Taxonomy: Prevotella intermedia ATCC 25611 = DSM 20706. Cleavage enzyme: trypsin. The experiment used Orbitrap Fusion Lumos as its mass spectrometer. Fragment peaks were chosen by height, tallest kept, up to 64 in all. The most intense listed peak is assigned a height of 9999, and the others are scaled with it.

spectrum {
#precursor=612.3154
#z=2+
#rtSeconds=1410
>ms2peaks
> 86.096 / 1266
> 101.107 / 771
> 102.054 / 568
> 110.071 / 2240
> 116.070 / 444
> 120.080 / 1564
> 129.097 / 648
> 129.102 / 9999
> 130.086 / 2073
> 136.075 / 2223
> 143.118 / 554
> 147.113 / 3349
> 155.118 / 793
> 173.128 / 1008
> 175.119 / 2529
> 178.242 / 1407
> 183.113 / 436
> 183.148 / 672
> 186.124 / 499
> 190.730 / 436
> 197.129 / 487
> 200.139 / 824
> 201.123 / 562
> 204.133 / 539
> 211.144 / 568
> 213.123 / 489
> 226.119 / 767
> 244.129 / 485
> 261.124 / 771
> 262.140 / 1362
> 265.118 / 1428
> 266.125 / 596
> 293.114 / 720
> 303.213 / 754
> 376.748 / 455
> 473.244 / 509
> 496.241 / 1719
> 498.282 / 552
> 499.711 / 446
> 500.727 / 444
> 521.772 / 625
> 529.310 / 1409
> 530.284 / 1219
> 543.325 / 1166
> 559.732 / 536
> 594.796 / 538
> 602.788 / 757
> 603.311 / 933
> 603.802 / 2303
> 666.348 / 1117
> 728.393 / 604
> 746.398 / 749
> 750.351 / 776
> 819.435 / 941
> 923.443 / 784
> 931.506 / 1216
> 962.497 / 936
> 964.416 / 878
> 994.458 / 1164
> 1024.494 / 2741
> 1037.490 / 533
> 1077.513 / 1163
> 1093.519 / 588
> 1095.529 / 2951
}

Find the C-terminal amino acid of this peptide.
Lysine, symbol K.

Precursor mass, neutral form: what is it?
In daltons, 1222.616, from (m/z − 1.00728) × 2.

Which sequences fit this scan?
#1 KATEQGISFDK - 99%

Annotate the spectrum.
86.096 immonium L/I; 101.107 a1+; 102.054 immonium E; 120.080 immonium F; 129.102 y1-H2O+; 130.086 y1-NH3+; 147.113 y1+; 183.113 b2-NH3+; 200.139 b2+; 244.129 y2-H2O+; 262.140 y2+; 496.241 y4+; 603.311 prec-H2O++; 603.802 prec-NH3++; 666.348 y6+; 728.393 b7+; 923.443 y8+; 962.497 b9+; 1024.494 y9+; 1077.513 b10+; 1095.529 y10+